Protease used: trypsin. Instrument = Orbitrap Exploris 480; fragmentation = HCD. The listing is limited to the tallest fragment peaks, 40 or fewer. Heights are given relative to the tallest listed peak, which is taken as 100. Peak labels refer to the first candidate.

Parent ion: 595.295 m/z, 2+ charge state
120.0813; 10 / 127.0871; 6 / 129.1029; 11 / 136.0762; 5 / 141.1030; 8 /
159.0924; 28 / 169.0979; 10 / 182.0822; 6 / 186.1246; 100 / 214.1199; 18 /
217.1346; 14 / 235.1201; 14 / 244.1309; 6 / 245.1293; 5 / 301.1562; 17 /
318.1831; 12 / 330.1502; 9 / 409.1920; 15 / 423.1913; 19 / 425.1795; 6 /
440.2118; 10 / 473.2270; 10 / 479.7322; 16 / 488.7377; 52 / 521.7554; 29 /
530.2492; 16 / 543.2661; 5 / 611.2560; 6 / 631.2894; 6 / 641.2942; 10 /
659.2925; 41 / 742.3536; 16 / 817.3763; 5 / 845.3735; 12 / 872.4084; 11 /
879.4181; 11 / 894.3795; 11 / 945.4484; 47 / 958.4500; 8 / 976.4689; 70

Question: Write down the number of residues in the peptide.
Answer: Length: 10 residues.

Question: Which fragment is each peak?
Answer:
318.1831: y2
742.3536: y6
879.4181: y7
440.2118: y7²⁺
976.4689: y8
488.7377: y8²⁺
214.1199: b2
872.4084: b8
958.4500: y8-H2O
479.7322: y8-H2O²⁺
186.1246: a2
235.1201: internal-PH
425.1795: internal-TGHE
530.2492: internal-PHTGH
659.2925: internal-PHTGHE
159.0924: Imm-W

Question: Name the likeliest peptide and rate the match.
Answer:
#1 NVPHTGHEWL, 99%

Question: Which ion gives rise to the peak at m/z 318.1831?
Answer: Ion: y2. m/z: 318.1831. Corresponds to the last 2 residues (WL), charge 1+.